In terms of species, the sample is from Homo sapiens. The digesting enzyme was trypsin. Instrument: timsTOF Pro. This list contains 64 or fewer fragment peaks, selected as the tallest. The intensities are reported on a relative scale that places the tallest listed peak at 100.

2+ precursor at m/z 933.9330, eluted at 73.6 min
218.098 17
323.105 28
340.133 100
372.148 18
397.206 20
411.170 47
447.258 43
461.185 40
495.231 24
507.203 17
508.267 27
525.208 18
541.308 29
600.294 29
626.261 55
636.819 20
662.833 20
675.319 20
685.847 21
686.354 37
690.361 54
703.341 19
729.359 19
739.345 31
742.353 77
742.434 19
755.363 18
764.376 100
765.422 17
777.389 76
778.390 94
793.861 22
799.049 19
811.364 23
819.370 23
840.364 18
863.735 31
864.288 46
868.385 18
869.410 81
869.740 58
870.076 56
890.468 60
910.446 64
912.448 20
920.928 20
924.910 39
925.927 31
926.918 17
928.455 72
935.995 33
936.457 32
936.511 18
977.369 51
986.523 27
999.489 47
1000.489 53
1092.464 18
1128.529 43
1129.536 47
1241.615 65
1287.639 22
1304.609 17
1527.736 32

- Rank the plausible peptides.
  - AYHEQLSVAEITNAC[Propionamide]F [99%]

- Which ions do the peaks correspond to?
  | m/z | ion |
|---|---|
| 340.13 | y2 |
| 411.17 | y3 |
| 525.21 | y4 |
| 626.26 | y5 |
| 739.35 | y6 |
| 868.39 | y7 |
| 742.35 | b6 |
| 928.46 | b8 |
| 999.49 | b9 |
| 1128.53 | b10 |
| 1241.62 | b11 |
| 1527.74 | b14 |
| 764.38 | b14(2+) |
| 507.20 | y4-H2O |
| 910.45 | b8-H2O |
| 662.83 | b12-H2O(2+) |
| 755.36 | b14-H2O(2+) |
| 461.19 | internal TNAC[Propionamide] |
| 1000.49 | b9 iso1 |
| 1129.54 | b10 iso1 |

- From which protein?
  Tubulin alpha-1A chain (TUBA1A, Q71U36), residues 281 to 296 (shared; other genes: 4).

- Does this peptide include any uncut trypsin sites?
  None were missed.